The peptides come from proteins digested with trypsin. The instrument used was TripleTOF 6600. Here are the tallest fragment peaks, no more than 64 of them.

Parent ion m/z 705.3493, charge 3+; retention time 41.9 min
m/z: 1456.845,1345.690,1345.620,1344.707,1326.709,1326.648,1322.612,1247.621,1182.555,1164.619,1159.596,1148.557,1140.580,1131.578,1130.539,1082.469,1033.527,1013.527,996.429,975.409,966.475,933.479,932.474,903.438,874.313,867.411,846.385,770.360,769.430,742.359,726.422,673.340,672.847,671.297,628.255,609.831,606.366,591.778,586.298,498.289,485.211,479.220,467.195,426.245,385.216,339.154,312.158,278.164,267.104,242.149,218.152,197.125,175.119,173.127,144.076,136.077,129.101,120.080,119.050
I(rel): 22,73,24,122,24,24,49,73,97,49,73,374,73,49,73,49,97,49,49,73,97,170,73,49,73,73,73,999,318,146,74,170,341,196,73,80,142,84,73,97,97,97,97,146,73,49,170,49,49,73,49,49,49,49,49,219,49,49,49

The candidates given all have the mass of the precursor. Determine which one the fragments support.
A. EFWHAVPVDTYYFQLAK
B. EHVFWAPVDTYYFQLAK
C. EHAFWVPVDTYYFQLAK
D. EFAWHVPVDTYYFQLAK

Choice C (EHAFWVPVDTYYFQLAK).

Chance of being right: 0.99
Marked peaks: 120.080 (imm(F)), 129.101 (y1-H2O), 136.077 (imm(Y)), 218.152 (y2), 242.149 (int QL), 267.104 (b2), 385.216 (y6^2+), 467.195 (b4-H2O), 485.211 (b4), 591.778 (b10^2+), 606.366 (y5), 671.297 (b5), 672.847 (y11^2+), 769.430 (y6), 770.360 (b6), 867.411 (b7), 932.474 (y7), 966.475 (b8), 1033.527 (y8), 1130.539 (y9-H2O), 1148.557 (y9), 1182.555 (b10), 1247.621 (y10), 1326.648 (y11-H2O), 1344.707 (y11), 1345.620 (b11)